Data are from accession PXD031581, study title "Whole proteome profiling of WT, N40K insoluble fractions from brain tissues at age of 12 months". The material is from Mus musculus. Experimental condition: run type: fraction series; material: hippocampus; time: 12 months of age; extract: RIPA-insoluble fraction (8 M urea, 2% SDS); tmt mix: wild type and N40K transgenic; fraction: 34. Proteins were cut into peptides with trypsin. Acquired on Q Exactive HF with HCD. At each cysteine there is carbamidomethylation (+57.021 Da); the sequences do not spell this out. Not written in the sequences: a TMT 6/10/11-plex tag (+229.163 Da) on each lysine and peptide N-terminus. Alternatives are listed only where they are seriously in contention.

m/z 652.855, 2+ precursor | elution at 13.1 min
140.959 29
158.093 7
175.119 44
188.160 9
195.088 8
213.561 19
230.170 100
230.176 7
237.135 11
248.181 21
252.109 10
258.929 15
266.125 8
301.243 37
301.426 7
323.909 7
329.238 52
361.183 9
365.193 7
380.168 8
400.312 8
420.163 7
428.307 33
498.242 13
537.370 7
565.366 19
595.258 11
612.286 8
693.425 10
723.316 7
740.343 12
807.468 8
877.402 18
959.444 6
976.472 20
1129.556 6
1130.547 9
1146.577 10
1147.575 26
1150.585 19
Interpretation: VVHQNHGER (99%)
Modified residues: only the fixed ones
Chemical formula: C52[13C]4H90N19[15N]O16
Explained intensity: 72%
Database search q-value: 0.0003
Taxon: Mus musculus
Order not shown by the fragments: G7-E8
Peak assignments:
- 158.09: y_1-NH3
- 175.12: y_1
- 195.09: HG internal
- 230.17: tag ion
- 237.14: VH internal
- 252.11: NH internal
- 266.13: HQ internal
- 301.24: a_1
- 329.24: b_1
- 361.18: y_3
- 365.19: VHQ internal
- 380.17: HQN internal
- 400.31: a_2
- 428.31: b_2
- 498.24: y_4
- 537.37: a_3
- 565.37: b_3
- 595.26: y_5-NH3
- 612.29: y_5
- 693.43: b_4
- 723.32: y_6-NH3
- 740.34: y_6
- 807.47: b_5
- 877.40: y_7
- 959.44: y_8-NH3
- 976.47: y_8